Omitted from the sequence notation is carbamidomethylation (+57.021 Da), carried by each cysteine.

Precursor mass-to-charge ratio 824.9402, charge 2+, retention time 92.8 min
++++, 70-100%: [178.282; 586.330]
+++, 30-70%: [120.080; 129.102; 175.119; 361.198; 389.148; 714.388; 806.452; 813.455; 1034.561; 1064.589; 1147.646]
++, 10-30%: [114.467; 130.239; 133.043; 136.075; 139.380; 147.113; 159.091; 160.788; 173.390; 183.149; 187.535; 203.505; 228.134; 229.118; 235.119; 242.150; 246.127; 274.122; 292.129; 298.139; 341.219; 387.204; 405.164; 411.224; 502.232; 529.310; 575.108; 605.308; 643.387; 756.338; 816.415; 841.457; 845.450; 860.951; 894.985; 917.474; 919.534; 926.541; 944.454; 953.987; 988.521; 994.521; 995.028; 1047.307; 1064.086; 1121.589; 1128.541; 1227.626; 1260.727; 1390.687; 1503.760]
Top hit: LDCLLDIYQQVLR
ID confidence: high, 99%
Modifications: only the fixed ones; Formula: C73H121N19O22S; Theoretical neutral mass: 1647.8654 Da; Precursor error: +0.3 ppm; Bonds covered: 8 of 12
Labelled peaks: 133.043 imm C(cam), 136.075 imm Y, 175.119 y1, 229.118 b2, 341.219 QVL internal, 387.204 CLL internal, 389.148 b3, 502.232 b4, 643.387 y5, 806.452 y6, 919.534 y7, 1034.561 y8, 1147.646 y9, 1260.727 y10

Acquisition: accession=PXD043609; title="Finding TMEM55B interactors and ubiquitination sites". Sample organism: Homo sapiens. Recorded for this sample: strain: U2OS; material: cells; genotype: overexpression of TMEM55B-GFP; extract: GFP immunoprecipitation, gel bands. For digestion, trypsin was used. Spectra were acquired by HCD fragmentation; the instrument was Orbitrap Fusion Lumos.